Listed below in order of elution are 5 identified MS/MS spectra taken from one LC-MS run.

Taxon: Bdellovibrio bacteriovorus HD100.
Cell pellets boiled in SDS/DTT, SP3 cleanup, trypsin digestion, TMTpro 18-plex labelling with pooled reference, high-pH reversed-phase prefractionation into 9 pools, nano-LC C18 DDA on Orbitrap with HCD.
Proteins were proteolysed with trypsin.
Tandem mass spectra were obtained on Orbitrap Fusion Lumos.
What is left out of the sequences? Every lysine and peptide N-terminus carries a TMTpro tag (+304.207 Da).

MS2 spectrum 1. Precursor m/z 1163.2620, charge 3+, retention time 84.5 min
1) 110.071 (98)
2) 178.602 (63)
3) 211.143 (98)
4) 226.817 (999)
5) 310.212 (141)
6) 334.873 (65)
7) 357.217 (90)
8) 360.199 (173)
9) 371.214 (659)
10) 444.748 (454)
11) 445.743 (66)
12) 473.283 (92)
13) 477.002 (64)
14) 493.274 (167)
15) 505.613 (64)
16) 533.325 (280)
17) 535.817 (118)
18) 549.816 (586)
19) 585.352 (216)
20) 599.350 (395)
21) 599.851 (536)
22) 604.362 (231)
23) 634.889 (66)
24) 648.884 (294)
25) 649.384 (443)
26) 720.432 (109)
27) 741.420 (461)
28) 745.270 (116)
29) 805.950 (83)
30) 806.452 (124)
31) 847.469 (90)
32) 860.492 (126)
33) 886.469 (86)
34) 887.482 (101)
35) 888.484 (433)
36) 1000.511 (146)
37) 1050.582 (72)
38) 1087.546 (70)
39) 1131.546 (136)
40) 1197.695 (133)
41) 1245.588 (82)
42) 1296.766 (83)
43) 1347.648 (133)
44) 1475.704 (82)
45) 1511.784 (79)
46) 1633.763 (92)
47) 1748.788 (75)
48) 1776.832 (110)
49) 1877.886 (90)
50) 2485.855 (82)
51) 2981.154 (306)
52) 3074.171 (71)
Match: LDAHFPLVVWQTGSGTQTNMNANEVIANR 99%
Modifications: only the fixed ones; Cleavages seen: 16 of 28; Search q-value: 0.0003
Annotation:
| m/z | ion |
|---|---|
| 110.07 | imm(H) |
| 211.14 | internal PL |
| 310.21 | internal PLV |
| 360.20 | y3+ |
| 371.21 | b4++ |
| 444.75 | b5++ |
| 473.28 | y4+ |
| 493.27 | b6++ |
| 533.33 | b2+ |
| 549.82 | b7++ |
| 599.35 | b8++ |
| 599.85 | b8++ isotope |
| 604.36 | b3+ |
| 648.88 | b9++ |
| 649.38 | b9++ isotope |
| 741.42 | b4+ |
| 805.95 | b11++ |
| 806.45 | b11++ isotope |
| 847.47 | b12-H2O++ |
| 860.49 | a5+ |
| 886.47 | y8+ |
| 888.48 | b5+ |
| 1000.51 | y9+ |
| 1131.55 | y10+ |
| 1197.70 | b8+ |
| 1245.59 | y11+ |
| 1296.77 | b9+ |
| 1776.83 | y17+ |
| 1877.89 | y18+ |

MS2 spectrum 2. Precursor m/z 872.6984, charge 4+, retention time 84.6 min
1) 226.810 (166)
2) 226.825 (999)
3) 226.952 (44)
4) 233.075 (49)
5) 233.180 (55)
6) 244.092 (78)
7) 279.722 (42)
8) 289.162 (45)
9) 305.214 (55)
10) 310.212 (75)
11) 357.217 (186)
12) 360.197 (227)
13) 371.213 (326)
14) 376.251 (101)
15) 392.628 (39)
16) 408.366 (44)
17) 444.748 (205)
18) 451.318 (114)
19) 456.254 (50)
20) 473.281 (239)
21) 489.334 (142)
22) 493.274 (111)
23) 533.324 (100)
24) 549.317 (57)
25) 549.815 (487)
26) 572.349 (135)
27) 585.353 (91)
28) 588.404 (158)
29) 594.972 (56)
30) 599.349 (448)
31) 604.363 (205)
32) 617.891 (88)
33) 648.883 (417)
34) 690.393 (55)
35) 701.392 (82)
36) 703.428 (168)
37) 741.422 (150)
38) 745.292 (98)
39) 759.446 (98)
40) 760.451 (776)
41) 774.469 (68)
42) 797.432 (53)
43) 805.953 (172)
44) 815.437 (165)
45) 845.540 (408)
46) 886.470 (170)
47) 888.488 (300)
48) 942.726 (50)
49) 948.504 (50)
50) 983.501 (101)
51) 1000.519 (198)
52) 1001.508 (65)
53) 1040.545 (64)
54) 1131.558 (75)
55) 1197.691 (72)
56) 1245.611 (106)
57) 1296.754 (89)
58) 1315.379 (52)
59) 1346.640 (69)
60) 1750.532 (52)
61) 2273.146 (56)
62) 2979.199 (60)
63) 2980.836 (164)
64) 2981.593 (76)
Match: LDAHFPLVVWQTGSGTQTNMNANEVIANR 99%
Modifications: only the fixed ones; Cleavages seen: 20 of 28; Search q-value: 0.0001
Annotation:
| m/z | ion |
|---|---|
| 244.09 | internal NE |
| 289.16 | y2+ |
| 305.21 | whole tag |
| 310.21 | internal PLV |
| 360.20 | y3+ |
| 371.21 | b4++ |
| 444.75 | b5++ |
| 456.25 | y4-NH3+ |
| 473.28 | y4+ |
| 493.27 | b6++ |
| 533.32 | b2+ |
| 549.82 | b7++ |
| 572.35 | y5+ |
| 599.35 | b8++ |
| 604.36 | b3+ |
| 648.88 | b9++ |
| 701.39 | y6+ |
| 741.42 | b4+ |
| 797.43 | y7-H2O+ |
| 805.95 | b11++ |
| 815.44 | y7+ |
| 886.47 | y8+ |
| 888.49 | b5+ |
| 948.50 | b15-NH3++ |
| 1000.52 | y9+ |
| 1131.56 | y10+ |
| 1197.69 | b8+ |
| 1245.61 | y11+ |
| 1296.75 | b9+ |
| 1346.64 | y12+ |

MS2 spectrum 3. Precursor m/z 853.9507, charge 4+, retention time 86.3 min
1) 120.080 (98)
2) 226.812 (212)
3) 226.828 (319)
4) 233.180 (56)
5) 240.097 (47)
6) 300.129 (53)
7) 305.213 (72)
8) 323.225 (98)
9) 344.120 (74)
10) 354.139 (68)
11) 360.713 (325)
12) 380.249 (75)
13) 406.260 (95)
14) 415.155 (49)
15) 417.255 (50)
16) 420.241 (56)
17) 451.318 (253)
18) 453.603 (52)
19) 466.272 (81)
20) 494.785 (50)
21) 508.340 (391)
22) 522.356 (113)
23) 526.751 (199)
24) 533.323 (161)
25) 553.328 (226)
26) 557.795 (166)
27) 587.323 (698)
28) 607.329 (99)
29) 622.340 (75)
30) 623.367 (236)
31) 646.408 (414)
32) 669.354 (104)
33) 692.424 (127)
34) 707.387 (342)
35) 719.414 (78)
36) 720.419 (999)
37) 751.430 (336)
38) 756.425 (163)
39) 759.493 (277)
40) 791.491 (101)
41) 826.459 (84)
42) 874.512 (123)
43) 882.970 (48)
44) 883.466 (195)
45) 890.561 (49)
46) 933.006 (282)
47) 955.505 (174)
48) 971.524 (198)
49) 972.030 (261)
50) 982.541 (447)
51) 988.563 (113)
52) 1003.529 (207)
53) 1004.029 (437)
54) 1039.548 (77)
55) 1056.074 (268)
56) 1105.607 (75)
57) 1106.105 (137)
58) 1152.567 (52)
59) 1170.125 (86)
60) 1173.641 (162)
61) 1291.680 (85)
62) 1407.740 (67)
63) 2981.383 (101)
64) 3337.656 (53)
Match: DLILDGGNAYAPPGGMGTAVFHVVSM(+15.99)AK 90%
Modifications: oxidation on M26; Cleavages seen: 11 of 27; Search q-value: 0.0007
Annotation:
| m/z | ion |
|---|---|
| 120.08 | imm(F) |
| 300.13 | internal GGNA |
| 305.21 | whole tag |
| 344.12 | internal DGGN |
| 420.24 | b1+ |
| 451.32 | y1+ |
| 522.36 | y2+ |
| 533.32 | b2+ |
| 646.41 | b3+ |
| 669.35 | y17+++ |
| 692.42 | y4-CH4SO+ |
| 756.43 | y4+ |
| 759.49 | b4+ |
| 791.49 | y5-CH4SO+ |
| 874.51 | b5+ |
| 890.56 | y6-CH4SO+ |
| 971.52 | y17-CH4SO++ |
| 972.03 | y17-CH4SO++ isotope |
| 988.56 | b7+ |
| 1003.53 | y17++ |
| 1004.03 | y17++ isotope |
| 1173.64 | b9+ |
| 1407.74 | b11+ |

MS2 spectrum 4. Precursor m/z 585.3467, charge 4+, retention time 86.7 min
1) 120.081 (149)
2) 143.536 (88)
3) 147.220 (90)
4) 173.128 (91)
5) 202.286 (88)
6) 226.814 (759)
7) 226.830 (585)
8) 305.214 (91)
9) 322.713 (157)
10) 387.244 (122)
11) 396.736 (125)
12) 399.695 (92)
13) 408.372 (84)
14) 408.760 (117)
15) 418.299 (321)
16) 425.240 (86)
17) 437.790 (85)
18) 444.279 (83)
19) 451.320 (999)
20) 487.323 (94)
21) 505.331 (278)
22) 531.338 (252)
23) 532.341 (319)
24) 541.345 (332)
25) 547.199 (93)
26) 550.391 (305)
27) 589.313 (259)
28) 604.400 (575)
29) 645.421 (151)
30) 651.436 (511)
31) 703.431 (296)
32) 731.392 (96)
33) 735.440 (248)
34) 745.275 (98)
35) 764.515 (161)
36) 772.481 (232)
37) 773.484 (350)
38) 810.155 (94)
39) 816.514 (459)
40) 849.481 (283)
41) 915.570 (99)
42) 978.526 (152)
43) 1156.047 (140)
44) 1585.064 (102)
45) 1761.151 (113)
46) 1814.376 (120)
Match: ISVMGGEQAANVLLTVK 99%
Modifications: only the fixed ones; Cleavages seen: 10 of 16; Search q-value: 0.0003
Annotation:
| m/z | ion |
|---|---|
| 305.21 | whole tag |
| 418.30 | b1+ |
| 451.32 | y1+ |
| 487.32 | b2-H2O+ |
| 505.33 | b2+ |
| 550.39 | y2+ |
| 604.40 | b3+ |
| 651.44 | y3+ |
| 735.44 | b4+ |
| 764.52 | y4+ |
| 849.48 | b6+ |
| 978.53 | b7+ |

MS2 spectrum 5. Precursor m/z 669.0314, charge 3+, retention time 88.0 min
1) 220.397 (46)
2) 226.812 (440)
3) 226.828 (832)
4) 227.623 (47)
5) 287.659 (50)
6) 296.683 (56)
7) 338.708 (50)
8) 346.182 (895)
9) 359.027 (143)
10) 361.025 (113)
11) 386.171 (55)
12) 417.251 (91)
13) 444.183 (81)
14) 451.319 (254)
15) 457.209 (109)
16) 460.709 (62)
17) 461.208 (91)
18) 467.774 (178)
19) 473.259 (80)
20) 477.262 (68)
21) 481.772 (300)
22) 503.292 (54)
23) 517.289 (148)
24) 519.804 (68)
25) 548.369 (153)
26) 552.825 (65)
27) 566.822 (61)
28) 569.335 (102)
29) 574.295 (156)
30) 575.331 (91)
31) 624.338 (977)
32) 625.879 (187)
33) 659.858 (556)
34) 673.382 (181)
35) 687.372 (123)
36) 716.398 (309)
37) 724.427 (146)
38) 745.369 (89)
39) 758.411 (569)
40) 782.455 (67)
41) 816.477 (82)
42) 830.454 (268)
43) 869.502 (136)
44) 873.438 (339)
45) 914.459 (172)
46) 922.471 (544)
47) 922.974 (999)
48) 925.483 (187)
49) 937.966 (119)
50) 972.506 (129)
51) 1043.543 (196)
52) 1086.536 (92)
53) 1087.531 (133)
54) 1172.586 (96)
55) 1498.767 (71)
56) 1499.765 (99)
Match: RMLQEAVDALLDNGR 99%
Modifications: only the fixed ones; Cleavages seen: 10 of 14; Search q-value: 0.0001
Annotation:
| m/z | ion |
|---|---|
| 296.68 | b2++ |
| 346.18 | y3+ |
| 417.25 | b4++ |
| 444.18 | y4-NH3+ |
| 461.21 | y4+ |
| 473.26 | b5-NH3++ |
| 481.77 | b5++ |
| 517.29 | b6++ |
| 566.82 | b7++ |
| 574.30 | y5+ |
| 575.33 | b2-NH3+ |
| 624.34 | b8++ |
| 659.86 | b9++ |
| 687.37 | y6+ |
| 716.40 | b10++ |
| 758.41 | y7+ |
| 830.45 | b12++ |
| 873.44 | y8+ |
| 972.51 | y9+ |
| 1043.54 | y10+ |
| 1172.59 | y11+ |